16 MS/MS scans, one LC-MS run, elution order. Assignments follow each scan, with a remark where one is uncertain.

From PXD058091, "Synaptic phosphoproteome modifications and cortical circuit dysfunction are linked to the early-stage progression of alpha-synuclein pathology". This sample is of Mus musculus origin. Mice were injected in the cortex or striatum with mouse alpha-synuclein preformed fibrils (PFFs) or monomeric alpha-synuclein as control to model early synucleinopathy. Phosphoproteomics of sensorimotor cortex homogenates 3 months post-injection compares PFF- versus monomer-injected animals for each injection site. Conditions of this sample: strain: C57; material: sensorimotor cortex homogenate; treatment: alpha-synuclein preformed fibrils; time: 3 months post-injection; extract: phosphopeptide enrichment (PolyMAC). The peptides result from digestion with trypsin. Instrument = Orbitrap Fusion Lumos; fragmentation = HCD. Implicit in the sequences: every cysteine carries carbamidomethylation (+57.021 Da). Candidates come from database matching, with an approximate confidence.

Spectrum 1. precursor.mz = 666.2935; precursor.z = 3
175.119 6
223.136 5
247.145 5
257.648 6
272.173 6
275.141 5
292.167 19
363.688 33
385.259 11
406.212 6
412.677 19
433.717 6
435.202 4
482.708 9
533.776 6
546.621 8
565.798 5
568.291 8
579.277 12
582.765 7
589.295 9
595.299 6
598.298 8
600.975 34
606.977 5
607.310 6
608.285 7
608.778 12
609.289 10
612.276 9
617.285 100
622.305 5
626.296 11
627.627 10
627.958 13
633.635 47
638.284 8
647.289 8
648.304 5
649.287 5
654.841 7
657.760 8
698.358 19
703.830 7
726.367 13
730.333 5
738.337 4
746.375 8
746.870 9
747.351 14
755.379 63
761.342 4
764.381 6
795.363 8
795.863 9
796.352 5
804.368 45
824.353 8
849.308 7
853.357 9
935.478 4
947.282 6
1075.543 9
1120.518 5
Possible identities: {"YKNSLETVGT(ph)PDS(ph)GRGR": "98%"}
Peak annotations: y1 at 175.12, y4^2+ at 223.14, y5-H3PO4^2+ at 257.65, b2-NH3 at 275.14, b2 at 292.17, y7-H3PO4^2+ at 363.69, b3 at 406.21, y7^2+ at 412.68, y9-H3PO4^2+ at 482.71, y11-H3PO4^2+ at 582.77, b5-NH3 at 589.30, precursor-H3PO4^3+ at 633.64, y12-H3PO4^2+ at 647.29, y13-H3PO4^2+ at 703.83, y7-H3PO4 at 726.37, y14-H3PO4^2+ at 747.35, y15-H3PO4^2+ at 804.37, y7 at 824.35, y15^2+ at 853.36, b10-H3PO4 at 1075.54

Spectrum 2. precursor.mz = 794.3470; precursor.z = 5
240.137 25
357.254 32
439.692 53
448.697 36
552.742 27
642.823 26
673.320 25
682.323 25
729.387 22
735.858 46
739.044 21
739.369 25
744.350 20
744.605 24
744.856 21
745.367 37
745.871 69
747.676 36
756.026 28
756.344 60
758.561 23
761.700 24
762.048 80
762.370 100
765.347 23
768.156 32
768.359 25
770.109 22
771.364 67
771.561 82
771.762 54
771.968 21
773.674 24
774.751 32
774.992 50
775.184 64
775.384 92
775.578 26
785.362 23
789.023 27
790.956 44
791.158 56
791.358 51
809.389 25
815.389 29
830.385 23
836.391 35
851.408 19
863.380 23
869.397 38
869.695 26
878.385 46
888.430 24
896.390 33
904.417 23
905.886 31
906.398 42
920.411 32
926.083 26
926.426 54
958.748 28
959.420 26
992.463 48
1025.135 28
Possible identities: {"EKEDAHADPEIQPM(ox)KEDDGTFGEYS(ph)DAEDHKPLK": "60%"}
Peak annotations: b2-H2O at 240.14, y3 at 357.25, b8-H2O^2+ at 439.69, b8^2+ at 448.70, b10-H2O^2+ at 552.74, y11-H3PO4^2+ at 642.82, b12^2+ at 682.32, y13-H3PO4^2+ at 735.86, precursor-H3PO4^5+ at 774.75, y14-H3PO4^2+ at 809.39, y16-H3PO4^2+ at 888.43, b8 at 896.39

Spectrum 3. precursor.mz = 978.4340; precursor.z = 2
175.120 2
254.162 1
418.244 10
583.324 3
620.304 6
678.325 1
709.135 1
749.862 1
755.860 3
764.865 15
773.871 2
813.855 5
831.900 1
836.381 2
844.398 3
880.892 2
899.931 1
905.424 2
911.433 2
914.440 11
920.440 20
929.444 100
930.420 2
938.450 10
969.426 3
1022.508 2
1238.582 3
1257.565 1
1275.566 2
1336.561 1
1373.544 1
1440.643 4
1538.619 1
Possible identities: {"SLEPRPWSS(ph)TDSDGSVR": "50%", "SLEPRPWS(ph)STDSDGSVR": "40%"}
The doubt is over which residue is modified.
Peak annotations, assuming the first: y1 at 175.12, internal PR at 254.16, y4 at 418.24, b5 at 583.32, y6 at 620.30, y14-H3PO4^2+ at 764.87, y14^2+ at 813.86, y8 at 836.38, precursor-H3PO4^2+ at 929.44, precursor-H2O^2+ at 969.43, b9-H3PO4 at 1022.51, b11-H3PO4 at 1238.58, y12-H3PO4 at 1275.57, b11 at 1336.56, y12 at 1373.54, b13-H3PO4 at 1440.64, b13 at 1538.62

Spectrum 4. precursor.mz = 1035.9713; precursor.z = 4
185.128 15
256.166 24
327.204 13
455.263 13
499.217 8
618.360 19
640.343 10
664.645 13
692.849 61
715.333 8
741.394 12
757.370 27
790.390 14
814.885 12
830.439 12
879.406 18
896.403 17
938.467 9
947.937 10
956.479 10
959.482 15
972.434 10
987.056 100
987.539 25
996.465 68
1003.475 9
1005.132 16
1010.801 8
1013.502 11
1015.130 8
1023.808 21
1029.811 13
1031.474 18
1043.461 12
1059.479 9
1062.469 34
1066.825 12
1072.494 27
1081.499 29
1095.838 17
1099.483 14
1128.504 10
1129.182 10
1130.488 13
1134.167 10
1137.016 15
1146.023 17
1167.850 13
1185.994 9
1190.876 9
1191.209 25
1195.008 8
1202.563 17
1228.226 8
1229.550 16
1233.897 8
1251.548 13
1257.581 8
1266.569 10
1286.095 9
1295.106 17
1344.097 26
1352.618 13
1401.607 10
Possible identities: {"LAAAQGQTSQGPTQDGGALETS(ph)PHEDEPRGDEPDVASVSR": "90%", "LAAAQGQTSQGPTQDGGALET(ph)SPHEDEPRGDEPDVASVSR": "10%"}
The doubt is over which residue is modified.
Peak annotations, assuming the first: b2 at 185.13, b3 at 256.17, b4 at 327.20, b5 at 455.26, internal PTQDG at 499.22, y6 at 618.36, b7 at 640.34, y18^3+ at 664.65, y13^2+ at 692.85, b8 at 741.39, y14^2+ at 757.37, y15^2+ at 814.89, y8 at 830.44, y16^2+ at 879.41, y25^3+ at 896.40, b10-H2O at 938.47, y17^2+ at 947.94, b10 at 956.48, y9 at 959.48, y18^2+ at 996.47, b11 at 1013.50, precursor-H2O^4+ at 1031.47, y29^3+ at 1043.46, y30^3+ at 1062.47, y20-H3PO4^2+ at 1081.50, y20^2+ at 1130.49, y32^3+ at 1134.17, y21-H3PO4^2+ at 1146.02, y33^3+ at 1167.85, y21-H2O^2+ at 1185.99, y21^2+ at 1195.01, y22-H3PO4^2+ at 1202.56, y35^3+ at 1229.55, y22^2+ at 1251.55, y25-H3PO4^2+ at 1295.11, y25^2+ at 1344.10, y26-H3PO4^2+ at 1352.62, y26^2+ at 1401.61

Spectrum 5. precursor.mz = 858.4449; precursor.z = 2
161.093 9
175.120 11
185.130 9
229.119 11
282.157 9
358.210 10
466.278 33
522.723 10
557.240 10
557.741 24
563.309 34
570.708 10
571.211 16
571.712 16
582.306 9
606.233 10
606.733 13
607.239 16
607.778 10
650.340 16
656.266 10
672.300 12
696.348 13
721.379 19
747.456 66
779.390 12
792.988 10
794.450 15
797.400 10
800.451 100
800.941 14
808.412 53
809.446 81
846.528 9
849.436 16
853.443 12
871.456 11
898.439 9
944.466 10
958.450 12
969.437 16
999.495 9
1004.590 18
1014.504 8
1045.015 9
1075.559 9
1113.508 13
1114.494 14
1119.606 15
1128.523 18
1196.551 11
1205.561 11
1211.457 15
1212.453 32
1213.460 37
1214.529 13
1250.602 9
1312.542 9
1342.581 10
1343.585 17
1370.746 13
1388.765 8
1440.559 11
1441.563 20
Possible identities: {"KTSS(ph)LDSAVPIAPPPR": "45%", "KTS(ph)SLDSAVPIAPPPR": "40%", "KT(ph)SSLDSAVPIAPPPR": "5%"}
The doubt is over which residue is modified.
Peak annotations, assuming the first: y1 at 175.12, y4 at 466.28, y7 at 747.46, precursor-H3PO4^2+ at 809.45, y8 at 846.53, precursor-H2O^2+ at 849.44, b9-H3PO4 at 871.46, b9 at 969.44, y10 at 1004.59, y11 at 1119.61, b12 at 1250.60, y14-H3PO4 at 1388.77

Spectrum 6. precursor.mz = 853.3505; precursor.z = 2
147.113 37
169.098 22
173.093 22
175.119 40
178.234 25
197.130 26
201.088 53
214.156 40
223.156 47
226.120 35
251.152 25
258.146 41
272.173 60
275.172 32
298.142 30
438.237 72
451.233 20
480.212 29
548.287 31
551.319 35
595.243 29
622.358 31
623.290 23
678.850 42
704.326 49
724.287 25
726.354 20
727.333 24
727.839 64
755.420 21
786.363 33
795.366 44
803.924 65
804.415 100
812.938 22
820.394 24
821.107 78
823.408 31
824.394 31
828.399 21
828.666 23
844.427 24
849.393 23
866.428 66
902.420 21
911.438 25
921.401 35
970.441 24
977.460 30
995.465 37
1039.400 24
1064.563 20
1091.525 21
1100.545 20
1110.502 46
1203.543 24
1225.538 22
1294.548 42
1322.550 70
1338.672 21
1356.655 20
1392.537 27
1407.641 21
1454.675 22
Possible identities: {"EAIS(ph)DDEDEALYQK": "99%"}
Peak annotations: y1 at 147.11, a2 at 173.09, b2 at 201.09, y2-NH3 at 258.15, y2 at 275.17, y3 at 438.24, y4 at 551.32, y5 at 622.36, y12-H3PO4^2+ at 704.33, y7-NH3 at 849.39, y7 at 866.43, y8-H2O at 977.46, y8 at 995.47, y9 at 1110.50, y10 at 1225.54, y11-H3PO4 at 1294.55, y11 at 1392.54, y12-H3PO4 at 1407.64

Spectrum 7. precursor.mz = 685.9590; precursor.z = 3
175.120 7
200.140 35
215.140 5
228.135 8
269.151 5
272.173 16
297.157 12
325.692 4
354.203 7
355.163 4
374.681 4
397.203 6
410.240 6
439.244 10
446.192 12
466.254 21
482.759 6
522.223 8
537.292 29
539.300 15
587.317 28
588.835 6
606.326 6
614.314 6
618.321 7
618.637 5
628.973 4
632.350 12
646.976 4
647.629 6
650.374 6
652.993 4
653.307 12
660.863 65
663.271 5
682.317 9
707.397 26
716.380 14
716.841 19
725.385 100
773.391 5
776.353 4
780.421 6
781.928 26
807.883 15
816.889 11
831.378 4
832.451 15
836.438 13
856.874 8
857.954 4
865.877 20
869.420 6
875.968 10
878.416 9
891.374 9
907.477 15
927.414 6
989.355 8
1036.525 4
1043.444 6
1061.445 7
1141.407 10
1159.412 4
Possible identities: {"NIS(ph)LSS(ph)EEEAEGLAGHPR": "75%", "NISLS(ph)S(ph)EEEAEGLAGHPR": "10%", "NIS(ph)LS(ph)SEEEAEGLAGHPR": "10%"}
The doubt is over which residue is modified.
Peak annotations, assuming the first: y1 at 175.12, a2 at 200.14, b2 at 228.14, y5^2+ at 269.15, y2 at 272.17, b3-H3PO4 at 297.16, y6^2+ at 325.69, y7^2+ at 354.20, b4-H3PO4 at 410.24, y4 at 466.25, y5 at 537.29, y6 at 650.37, y13-H3PO4^2+ at 682.32, y7 at 707.40, y8 at 836.44, y16-H3PO4^2+ at 865.88, y9 at 907.48, y10 at 1036.53

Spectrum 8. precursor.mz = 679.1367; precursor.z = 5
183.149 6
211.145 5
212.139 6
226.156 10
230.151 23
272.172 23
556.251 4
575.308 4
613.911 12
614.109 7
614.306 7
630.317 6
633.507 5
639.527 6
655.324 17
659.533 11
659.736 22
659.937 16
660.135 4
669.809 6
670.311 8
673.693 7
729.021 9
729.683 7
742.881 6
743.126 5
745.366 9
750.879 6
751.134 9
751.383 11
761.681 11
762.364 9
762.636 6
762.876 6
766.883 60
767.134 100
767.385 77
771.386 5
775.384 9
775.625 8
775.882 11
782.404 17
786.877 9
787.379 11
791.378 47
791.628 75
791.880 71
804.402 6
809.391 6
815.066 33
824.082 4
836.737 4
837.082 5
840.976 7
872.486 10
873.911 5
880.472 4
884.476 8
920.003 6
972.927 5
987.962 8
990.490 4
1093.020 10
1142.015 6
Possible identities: {"TKPSSHFVPKPIEVCM(ox)YREPS(ph)LHEIGEK": "55%"}
Peak annotations: b2-H2O at 212.14, b2 at 230.15, y5 at 575.31, precursor-H3PO4^5+ at 659.53, precursor-H3PO4^5+ 13C at 659.74, precursor-H3PO4^5+ 13C2 at 659.94, precursor-H3PO4^5+ 13C3 at 660.14, y18^3+ at 761.68, b7-H2O at 767.39, y20^3+ at 836.74, y14-H3PO4^2+ at 873.91, b8 at 884.48, y16-H3PO4^2+ at 987.96, y18-H3PO4^2+ at 1093.02, y18^2+ at 1142.02

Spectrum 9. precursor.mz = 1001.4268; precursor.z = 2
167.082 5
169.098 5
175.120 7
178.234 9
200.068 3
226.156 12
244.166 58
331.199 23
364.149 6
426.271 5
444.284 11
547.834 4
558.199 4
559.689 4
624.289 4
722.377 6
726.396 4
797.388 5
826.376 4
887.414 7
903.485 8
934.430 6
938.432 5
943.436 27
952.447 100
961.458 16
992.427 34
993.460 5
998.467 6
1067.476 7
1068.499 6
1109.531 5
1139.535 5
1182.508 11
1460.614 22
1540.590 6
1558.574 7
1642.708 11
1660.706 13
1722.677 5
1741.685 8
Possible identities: {"ESFLYRSDS(ph)DYDLSPK": "85%"}
Peak annotations: y2-H2O at 226.16, y2 at 244.17, y3 at 331.20, b3 at 364.15, y4-H2O at 426.27, y4 at 444.28, y6 at 722.38, precursor-H3PO4^2+ at 952.45, precursor-H2O^2+ at 992.43, b8 at 998.47, b9-H3PO4 at 1067.48, b10-H3PO4 at 1182.51, b12-H3PO4 at 1460.61, b12 at 1558.57, b14-H3PO4 at 1660.71, b14-NH3 at 1741.69

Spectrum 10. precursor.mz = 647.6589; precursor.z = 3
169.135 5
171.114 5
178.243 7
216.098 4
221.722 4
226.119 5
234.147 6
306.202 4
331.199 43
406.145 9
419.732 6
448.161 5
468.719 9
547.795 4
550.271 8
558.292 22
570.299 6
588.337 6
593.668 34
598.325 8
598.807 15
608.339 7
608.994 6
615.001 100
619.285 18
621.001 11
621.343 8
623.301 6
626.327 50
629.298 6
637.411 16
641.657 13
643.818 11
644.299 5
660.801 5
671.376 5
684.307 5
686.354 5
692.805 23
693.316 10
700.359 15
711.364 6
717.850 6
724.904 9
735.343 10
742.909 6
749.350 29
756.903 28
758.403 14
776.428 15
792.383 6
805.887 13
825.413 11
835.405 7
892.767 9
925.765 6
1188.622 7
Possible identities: {"RS(ph)LDRLDSVDM(ox)LLPSK": "90%"}
Peak annotations: y2 at 234.15, y3 at 331.20, b7-H3PO4^2+ at 419.73, b7^2+ at 468.72, b10-H3PO4^2+ at 570.30, precursor-H3PO4^3+ at 615.00, b10^2+ at 619.29, precursor-CH4SO^3+ at 626.33, precursor-H2O^3+ at 641.66, b11-H3PO4^2+ at 643.82, b11^2+ at 692.81, b12-H3PO4^2+ at 700.36, b12^2+ at 749.35, b13-H3PO4^2+ at 756.90, b13^2+ at 805.89

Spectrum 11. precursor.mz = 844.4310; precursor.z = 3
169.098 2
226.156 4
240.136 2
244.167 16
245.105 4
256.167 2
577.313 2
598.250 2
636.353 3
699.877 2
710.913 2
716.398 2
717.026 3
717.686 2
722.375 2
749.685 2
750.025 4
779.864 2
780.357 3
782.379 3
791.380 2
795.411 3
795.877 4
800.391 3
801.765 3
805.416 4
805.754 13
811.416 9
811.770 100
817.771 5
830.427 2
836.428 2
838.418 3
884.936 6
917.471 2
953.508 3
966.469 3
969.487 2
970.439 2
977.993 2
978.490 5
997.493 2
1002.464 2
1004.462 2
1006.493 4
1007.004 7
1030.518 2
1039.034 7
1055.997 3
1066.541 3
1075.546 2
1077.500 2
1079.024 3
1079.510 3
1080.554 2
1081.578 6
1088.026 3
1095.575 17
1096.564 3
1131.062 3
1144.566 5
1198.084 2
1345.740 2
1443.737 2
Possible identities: {"VSYARPSS(ph)ASIRDANLYVSGLPK": "35%", "VSYARPS(ph)SASIRDANLYVSGLPK": "35%", "VSYARPSSAS(ph)IRDANLYVSGLPK": "20%"}
The doubt is over which residue is modified.
Peak annotations, assuming the first: b2-H2O at 169.10, y2-H2O at 226.16, y2 at 244.17, b5 at 577.31, b14-H3PO4^2+ at 722.38, y22^3+ at 811.42, precursor-H3PO4^3+ at 811.77, b8-H3PO4 at 830.43, precursor-H2O^3+ at 838.42, b16^2+ at 884.94, b17-H3PO4^2+ at 917.47, b17^2+ at 966.47, y18-NH3^2+ at 969.49, y18^2+ at 977.99, y18^2+ 13C at 978.49, b18-H2O^2+ at 1007.00, b20-H3PO4^2+ at 1039.03, b20-H2O^2+ at 1079.02, b20-NH3^2+ at 1079.51, b20^2+ at 1088.03, b21-H3PO4^2+ at 1095.58, b21^2+ at 1144.57, b14-H3PO4 at 1443.74

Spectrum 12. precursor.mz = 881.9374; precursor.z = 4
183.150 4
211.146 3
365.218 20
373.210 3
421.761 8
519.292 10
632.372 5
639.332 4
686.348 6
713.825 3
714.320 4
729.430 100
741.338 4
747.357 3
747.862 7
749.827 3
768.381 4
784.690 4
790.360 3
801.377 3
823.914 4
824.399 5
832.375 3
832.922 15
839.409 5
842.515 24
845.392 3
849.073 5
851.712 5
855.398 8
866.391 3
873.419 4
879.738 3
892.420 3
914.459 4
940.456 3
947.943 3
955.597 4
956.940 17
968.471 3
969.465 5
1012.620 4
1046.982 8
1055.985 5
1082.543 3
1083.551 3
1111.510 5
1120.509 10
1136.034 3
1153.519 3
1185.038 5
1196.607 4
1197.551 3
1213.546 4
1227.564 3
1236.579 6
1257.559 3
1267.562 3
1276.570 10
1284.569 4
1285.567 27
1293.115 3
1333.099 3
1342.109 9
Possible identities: {"FVSDS(ph)PKDAKEPLSTTEPTEEGSGILPLGSVTR": "65%", "FVS(ph)DSPKDAKEPLSTTEPTEEGSGILPLGSVTR": "15%"}
The doubt is over which residue is modified.
Peak annotations, assuming the first: internal PL-CO at 183.15, internal PL at 211.15, y7^2+ at 365.22, y8^2+ at 421.76, y5 at 519.29, y6 at 632.37, y7 at 729.43, b13^2+ at 747.86, b21^3+ at 790.36, y8 at 842.52, b16^2+ at 892.42, b17-H2O^2+ at 947.94, y9 at 955.60, b17^2+ at 956.94, y10 at 1012.62, b19-H2O^2+ at 1046.98, b19^2+ at 1055.99, b20-H2O^2+ at 1111.51, b20^2+ at 1120.51, b21-H3PO4^2+ at 1136.03, b21^2+ at 1185.04, b22^2+ at 1213.55, b24-H3PO4^2+ at 1236.58, b24-H2O^2+ at 1276.57, b11 at 1284.57, b24^2+ at 1285.57, b25-H3PO4^2+ at 1293.12, b25-H2O^2+ at 1333.10, b25^2+ at 1342.11

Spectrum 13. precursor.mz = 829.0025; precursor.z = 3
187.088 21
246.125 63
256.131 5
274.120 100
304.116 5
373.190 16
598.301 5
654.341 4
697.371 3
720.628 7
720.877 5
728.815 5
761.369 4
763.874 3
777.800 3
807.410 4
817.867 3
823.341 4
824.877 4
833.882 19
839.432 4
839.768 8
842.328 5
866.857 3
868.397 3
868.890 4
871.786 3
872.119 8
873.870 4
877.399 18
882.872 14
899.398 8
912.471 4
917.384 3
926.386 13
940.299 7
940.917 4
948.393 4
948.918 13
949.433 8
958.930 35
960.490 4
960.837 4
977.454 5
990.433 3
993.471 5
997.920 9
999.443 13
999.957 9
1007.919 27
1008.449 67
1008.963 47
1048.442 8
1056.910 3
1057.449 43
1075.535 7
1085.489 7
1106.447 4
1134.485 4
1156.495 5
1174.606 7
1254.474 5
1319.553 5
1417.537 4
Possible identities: {"SWVYSPLHYSARPAS(ph)DGES(ph)DT": "50%", "SWVYSPLHYS(ph)ARPASDGES(ph)DT": "45%"}
The doubt is over which residue is modified.
Peak annotations, assuming the first: a2 at 246.13, b2 at 274.12, y3-H3PO4 at 304.12, b3 at 373.19, internal PLHYS at 598.30, y14-H3PO4^2+ at 777.80, y16-H3PO4^2+ at 882.87, y17-H3PO4^2+ at 926.39, y9-H3PO4 at 940.30, b16-NH3^2+ at 940.92, b16^2+ at 949.43, b18-H3PO4^2+ at 993.47, y18-H3PO4^2+ at 1007.92, y18^2+ at 1056.91, y19-H3PO4^2+ at 1057.45, y19^2+ at 1106.45, b20-H3PO4^2+ at 1134.49, y12-H3PO4 at 1254.47, y13-H3PO4 at 1417.54

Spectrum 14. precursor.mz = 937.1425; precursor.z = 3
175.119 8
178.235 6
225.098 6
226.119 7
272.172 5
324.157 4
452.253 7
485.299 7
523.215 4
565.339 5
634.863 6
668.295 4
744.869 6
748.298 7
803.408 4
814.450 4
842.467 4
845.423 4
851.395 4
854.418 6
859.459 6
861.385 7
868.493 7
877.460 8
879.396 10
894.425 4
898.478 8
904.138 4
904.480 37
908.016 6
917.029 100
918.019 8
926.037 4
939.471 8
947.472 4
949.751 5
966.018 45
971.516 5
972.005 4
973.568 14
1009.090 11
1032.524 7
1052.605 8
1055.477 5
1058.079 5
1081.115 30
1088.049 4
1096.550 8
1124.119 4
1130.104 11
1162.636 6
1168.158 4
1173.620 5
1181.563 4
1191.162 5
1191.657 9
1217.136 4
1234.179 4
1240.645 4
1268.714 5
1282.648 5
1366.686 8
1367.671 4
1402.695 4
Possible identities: {"ADGSGYGSALPPEKLPYLVELS(ph)PGRR": "90%"}
Peak annotations: y1 at 175.12, internal PPE at 324.16, internal PPEK at 452.25, y4 at 485.30, internal PPEKL at 565.34, y11-H3PO4^2+ at 634.86, b9-H2O at 748.30, a10 at 851.40, b10-H2O at 861.39, y15-H3PO4^2+ at 868.49, b10 at 879.40, y7 at 894.43, precursor-H3PO4^3+ at 904.48, y16-H3PO4^2+ at 917.03, y16^2+ at 966.02, y17-H3PO4^2+ at 973.57, y18-H3PO4^2+ at 1009.09, y19-H3PO4^2+ at 1052.61, b12-H2O at 1055.48, y18^2+ at 1058.08, y20-H3PO4^2+ at 1081.12, y20^2+ at 1130.10, y21-H3PO4^2+ at 1162.64, y22-H3PO4^2+ at 1191.16, y22-H3PO4^2+ 13C at 1191.66, y11-H3PO4 at 1268.71, y11 at 1366.69

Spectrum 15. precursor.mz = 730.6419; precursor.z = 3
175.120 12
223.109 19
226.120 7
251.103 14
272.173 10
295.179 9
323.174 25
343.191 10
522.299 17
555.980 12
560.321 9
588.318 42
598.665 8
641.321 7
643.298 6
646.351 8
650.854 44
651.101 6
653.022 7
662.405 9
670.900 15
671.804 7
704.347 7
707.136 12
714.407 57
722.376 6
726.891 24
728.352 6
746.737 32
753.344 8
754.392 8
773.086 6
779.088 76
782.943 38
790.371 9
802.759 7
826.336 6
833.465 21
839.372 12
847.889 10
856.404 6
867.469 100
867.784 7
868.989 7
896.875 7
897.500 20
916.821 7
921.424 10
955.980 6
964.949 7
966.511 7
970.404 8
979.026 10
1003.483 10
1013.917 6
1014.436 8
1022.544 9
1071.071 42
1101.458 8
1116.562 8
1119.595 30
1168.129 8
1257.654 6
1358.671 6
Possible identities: {"YSFDGDYGALFQSHS(ph)YPR": "80%", "YSFDGDYGALFQS(ph)HSYPR": "15%"}
The doubt is over which residue is modified.
Peak annotations, assuming the first: y1 at 175.12, a2 at 223.11, b2 at 251.10, y2 at 272.17, y5-H3PO4 at 641.32, y10^2+ at 643.30, y11^2+ at 671.80, y12-H3PO4^2+ at 704.35, y6-H3PO4 at 728.35, y12^2+ at 753.34, y14-H3PO4^2+ at 790.37, y6 at 826.34, y14^2+ at 839.37, y15-H3PO4^2+ at 847.89, y7-H3PO4 at 856.40, y15^2+ at 896.88, y16-H3PO4^2+ at 921.42, y17-H3PO4^2+ at 964.95, y16^2+ at 970.40, y8-H3PO4 at 1003.48, y17^2+ at 1013.92, y8 at 1101.46, y9-H3PO4 at 1116.56

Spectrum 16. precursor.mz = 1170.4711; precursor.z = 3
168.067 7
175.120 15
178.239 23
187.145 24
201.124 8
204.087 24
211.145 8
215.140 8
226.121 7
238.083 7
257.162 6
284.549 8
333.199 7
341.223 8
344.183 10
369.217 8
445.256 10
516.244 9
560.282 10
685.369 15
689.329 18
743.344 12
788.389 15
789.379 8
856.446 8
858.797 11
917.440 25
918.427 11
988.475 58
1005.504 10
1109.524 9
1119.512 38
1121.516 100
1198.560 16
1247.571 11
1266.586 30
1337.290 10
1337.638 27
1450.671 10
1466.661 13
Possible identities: {"QQFHS(ph)KPADS(ph)DSDDDPLEAFMAEVEDQAAR": "35%", "QQFHS(ph)KPADSDS(ph)DDDPLEAFMAEVEDQAAR": "35%", "QQFHSKPADS(ph)DS(ph)DDDPLEAFMAEVEDQAAR": "20%"}
The doubt is over which residue is modified.
Peak annotations, assuming the first: y1 at 175.12, y4 at 445.26, y5 at 560.28, y6 at 689.33, y7 at 788.39, y8 at 917.44, y9 at 988.48, y10 at 1119.51, y11 at 1266.59, y12 at 1337.64, y13 at 1466.66